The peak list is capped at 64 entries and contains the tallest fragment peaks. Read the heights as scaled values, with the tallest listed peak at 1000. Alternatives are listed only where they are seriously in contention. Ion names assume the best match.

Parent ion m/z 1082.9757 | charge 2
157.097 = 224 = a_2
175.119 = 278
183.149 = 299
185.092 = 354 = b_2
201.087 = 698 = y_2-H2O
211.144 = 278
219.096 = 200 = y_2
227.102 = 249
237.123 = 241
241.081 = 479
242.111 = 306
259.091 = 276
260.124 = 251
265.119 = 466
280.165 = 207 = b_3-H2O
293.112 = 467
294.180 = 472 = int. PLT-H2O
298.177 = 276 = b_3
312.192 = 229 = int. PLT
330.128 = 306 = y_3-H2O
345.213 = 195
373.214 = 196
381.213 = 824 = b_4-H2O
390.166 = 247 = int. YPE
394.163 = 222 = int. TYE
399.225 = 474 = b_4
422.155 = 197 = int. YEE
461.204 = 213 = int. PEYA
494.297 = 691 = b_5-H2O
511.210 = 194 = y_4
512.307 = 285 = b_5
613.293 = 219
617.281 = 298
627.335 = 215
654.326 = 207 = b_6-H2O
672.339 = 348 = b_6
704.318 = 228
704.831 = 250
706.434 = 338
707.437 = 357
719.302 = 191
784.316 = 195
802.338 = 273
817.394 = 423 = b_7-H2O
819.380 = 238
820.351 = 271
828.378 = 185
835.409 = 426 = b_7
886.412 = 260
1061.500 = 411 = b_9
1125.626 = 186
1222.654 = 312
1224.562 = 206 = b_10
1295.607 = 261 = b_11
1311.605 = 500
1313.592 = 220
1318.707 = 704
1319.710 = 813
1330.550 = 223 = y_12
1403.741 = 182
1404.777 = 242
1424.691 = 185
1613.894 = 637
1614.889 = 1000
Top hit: SPLTIC(cam)YPEYAGSNTYEEA
Match confidence: high
Could also be: none close
PTMs: carbamidomethylation on C6 | Elemental formula: C95H137N21O35S | Monoisotopic mass: 2163.9307 Da | Precursor error: +2.9 ppm | Source protein: Guanine nucleotide-binding protein G(i) subunit alpha-1 (Gnai1, B2RSH2) | Taxon: Mus musculus | Neutral mass: 2163.937 Da | Cleavage: one end was not made by the enzyme

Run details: Sample: Mus musculus. Sample conditions: genotype: wild type. Protease: trypsin. The spectra come from Q Exactive Plus, and fragmentation was by HCD.